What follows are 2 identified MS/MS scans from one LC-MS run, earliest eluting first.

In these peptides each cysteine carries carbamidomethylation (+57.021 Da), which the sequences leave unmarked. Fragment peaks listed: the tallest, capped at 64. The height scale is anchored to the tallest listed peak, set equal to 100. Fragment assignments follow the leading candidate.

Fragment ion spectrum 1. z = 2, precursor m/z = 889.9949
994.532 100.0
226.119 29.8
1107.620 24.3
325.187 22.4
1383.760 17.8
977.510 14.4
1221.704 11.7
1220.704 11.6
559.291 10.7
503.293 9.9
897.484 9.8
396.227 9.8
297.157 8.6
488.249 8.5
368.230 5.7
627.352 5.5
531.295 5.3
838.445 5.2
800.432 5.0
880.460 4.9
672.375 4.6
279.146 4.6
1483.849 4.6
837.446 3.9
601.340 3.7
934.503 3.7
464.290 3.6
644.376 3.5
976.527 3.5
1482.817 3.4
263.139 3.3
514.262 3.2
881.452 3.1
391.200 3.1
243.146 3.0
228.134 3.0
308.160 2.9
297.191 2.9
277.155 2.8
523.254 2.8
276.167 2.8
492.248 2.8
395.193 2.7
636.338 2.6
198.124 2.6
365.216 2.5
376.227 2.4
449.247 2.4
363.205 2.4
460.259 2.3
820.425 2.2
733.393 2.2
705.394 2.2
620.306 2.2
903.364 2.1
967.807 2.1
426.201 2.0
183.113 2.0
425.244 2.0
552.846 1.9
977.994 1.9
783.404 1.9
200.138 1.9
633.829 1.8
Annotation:
198.124 int PQ-CO
200.138 int QV-CO
226.119 int PQ
228.134 int QV
263.139 int VY
277.155 int YI
279.146 b3-H2O
297.157 b3
325.187 int PQV
363.205 int PPPA
368.230 a4
376.227 int VYI
391.200 int QVY
395.193 int PPAE
396.227 b4
426.201 int PAEQ
449.247 y8(2+)
488.249 int PQVY
492.248 int PPPAE
503.293 y4
523.254 int PPAEQ
531.295 a5
559.291 b5
601.340 int PQVYI
620.306 int PPPAEQ
636.338 int PPAEQL
644.376 a6
672.375 b6
733.393 y13-NH3(2+)
783.404 y7-NH3
800.432 y7
880.460 y8-NH3
897.484 y8
976.527 y9-H2O
977.510 y9-NH3
994.532 y9
1107.620 y10
1220.704 y11
1221.704 y11 13C
1383.760 y12
1482.817 y13
Top hit: APQVYILPPPAEQLSR
Posterior probability: 0.99
Matched intensity: 85%; Precursor neutral mass: 1777.975 Da

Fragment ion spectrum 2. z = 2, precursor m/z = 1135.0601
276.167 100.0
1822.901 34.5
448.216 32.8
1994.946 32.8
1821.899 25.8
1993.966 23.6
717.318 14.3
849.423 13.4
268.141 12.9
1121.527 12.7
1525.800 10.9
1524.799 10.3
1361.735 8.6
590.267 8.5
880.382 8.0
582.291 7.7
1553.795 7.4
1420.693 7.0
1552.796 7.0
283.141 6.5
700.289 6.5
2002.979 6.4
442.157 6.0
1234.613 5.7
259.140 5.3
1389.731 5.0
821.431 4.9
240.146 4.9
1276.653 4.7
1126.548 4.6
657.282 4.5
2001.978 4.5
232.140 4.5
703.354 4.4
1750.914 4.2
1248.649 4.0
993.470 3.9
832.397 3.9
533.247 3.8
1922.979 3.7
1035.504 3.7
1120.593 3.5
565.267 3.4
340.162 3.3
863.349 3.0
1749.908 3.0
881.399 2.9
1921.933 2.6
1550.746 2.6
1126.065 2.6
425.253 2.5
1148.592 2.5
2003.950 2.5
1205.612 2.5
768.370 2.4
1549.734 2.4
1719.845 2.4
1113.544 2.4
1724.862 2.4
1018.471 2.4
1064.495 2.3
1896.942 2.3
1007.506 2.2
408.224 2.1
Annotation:
240.146 a2
259.140 y2-NH3
268.141 b2
276.167 y2
283.141 int PGQ
340.162 int PGQG
442.157 int PGDGD
448.216 y4
533.247 b5-NH3
582.291 int PGQGLE
590.267 b6-NH3
700.289 y7-NH3
703.354 b7-NH3
717.318 y7
821.431 a8
832.397 b8-NH3
849.423 b8
863.349 y8-NH3
880.382 y8
993.470 y9
1007.506 a9
1018.471 b9-NH3
1035.504 b9
1064.495 y10
1120.593 a10
1121.527 y11
1126.548 p-NH3(2+)
1148.592 b10
1205.612 b11
1234.613 y12
1248.649 a12
1276.653 b12
1361.735 a13
1389.731 b13
1420.693 y13
1524.799 a14
1525.800 a14 13C
1549.734 y14
1550.746 y14 13C
1552.796 b14
1553.795 b14 13C
1719.845 y16
1821.899 b17
1822.901 b17 13C
1993.966 b19
2001.978 y19
2002.979 y19 13C
Top hit: [-17.0265]-QRPGQGLEWIGAIYPGDGDTR
Posterior probability: 0.99
Matched intensity: 85%; Precursor neutral mass: 2268.106 Da

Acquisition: Cleaved with trypsin. Measured on Q Exactive (HCD).